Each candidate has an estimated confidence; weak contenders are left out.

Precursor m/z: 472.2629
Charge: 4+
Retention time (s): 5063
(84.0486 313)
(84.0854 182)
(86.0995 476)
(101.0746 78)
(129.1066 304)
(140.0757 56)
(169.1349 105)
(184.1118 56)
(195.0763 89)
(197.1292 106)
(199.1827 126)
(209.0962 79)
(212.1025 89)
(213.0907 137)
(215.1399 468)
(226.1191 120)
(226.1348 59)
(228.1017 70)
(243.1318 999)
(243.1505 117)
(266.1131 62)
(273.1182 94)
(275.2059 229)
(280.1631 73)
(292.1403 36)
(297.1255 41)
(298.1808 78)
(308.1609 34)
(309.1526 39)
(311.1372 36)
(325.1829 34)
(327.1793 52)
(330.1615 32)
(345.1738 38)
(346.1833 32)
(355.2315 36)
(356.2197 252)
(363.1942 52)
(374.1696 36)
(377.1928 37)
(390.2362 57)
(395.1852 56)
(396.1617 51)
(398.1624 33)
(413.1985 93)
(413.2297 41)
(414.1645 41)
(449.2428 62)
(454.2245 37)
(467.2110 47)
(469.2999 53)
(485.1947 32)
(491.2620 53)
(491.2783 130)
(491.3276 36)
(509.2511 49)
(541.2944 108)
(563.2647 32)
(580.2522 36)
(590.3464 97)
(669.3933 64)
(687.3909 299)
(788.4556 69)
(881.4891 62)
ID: IEIIQTSNAQTPVTDKK (confidence 65%); else IEILQTSNAQTPVTDKK (confidence 35%)
The sequence fits with Ile and with Leu.
Neutral mass: 1885.022 Da
Peak identities for the leading candidate: 215.1399: a(2); 243.1318: b(2); 273.1182: internal SNA; 275.2059: y(2); 345.1738: internal TDK; 355.2315: internal IIQ; 356.2197: b(3); 390.2362: y(3); 413.1985: internal PVTD; 469.2999: b(4); 491.2783: y(4); 541.2944: internal PVTDK; 590.3464: y(5); 669.3933: y(6)-H2O; 687.3909: y(6); 788.4556: y(7)

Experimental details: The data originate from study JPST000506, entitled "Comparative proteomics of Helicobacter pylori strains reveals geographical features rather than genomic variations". Experimental condition: organism: Helicobacter pylori. The proteins were cleaved with trypsin.